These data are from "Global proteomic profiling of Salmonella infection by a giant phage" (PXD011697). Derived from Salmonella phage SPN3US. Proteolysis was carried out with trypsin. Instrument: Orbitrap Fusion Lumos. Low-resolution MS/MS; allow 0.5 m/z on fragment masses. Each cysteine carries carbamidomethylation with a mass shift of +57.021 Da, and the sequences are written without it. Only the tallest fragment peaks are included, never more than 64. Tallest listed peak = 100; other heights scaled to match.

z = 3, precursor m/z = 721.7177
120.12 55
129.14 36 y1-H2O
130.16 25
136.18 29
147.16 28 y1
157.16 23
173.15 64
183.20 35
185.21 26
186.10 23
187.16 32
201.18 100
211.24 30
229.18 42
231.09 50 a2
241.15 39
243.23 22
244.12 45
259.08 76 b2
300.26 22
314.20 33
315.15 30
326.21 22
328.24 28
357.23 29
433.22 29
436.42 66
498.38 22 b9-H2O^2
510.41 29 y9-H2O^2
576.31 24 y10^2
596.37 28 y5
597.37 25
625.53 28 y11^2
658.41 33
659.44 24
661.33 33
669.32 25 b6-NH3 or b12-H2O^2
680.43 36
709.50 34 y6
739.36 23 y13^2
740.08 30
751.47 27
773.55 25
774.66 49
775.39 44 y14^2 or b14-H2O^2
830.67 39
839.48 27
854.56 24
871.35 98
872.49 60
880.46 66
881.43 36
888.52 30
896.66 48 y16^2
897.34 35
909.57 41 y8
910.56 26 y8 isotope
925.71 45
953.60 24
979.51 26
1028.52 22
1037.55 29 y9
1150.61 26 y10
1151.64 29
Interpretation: EEIDQANNVLQTVLHQLAK (99%)
Molecular formula: C93H155N27O32 | Theoretical neutral mass: 2162.1331 Da | Mass error: -0.9 ppm | Intensity explained: 27% | Bond coverage: 10 of 18 | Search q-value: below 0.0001 | Observed mass: 2162.131 Da